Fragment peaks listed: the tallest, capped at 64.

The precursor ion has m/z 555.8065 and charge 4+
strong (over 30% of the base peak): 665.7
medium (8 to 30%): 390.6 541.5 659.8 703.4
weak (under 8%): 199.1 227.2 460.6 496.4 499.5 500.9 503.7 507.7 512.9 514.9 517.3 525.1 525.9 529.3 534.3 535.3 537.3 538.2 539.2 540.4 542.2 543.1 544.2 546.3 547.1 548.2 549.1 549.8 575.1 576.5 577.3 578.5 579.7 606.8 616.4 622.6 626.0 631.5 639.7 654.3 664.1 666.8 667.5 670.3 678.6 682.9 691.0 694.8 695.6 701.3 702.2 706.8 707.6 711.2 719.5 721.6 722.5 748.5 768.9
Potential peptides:
  ILEEDLEKVGAEN[Deamidated]IHQLLR [uncertain, 55%]
  ILEEDLEKVGAENIHQLLR as its M+1 isotope [outside chance, 25%]
  ILEEDLEKVGAENIHQ[Deamidated]LLR [outside chance, 5%]
Fragment ions for the first candidate: [(390.6, "y6^2+"), (576.5, "y10^2+"), (665.7, "y17^3+"), (703.4, "y18^3+ +L"), (227.2, "b2 +IL"), (721.6, "b13^2+"), (199.1, "a2"), (659.8, "y17-H2O^3+ or y17-NH3^3+")]

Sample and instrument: Species listed for the study: Bathymodiolus thermophilus and Bathymodiolus azoricus. Conditions of this sample: material: gill tissue. Proteolysis: trypsin. Fragment tolerance: 0.5 m/z.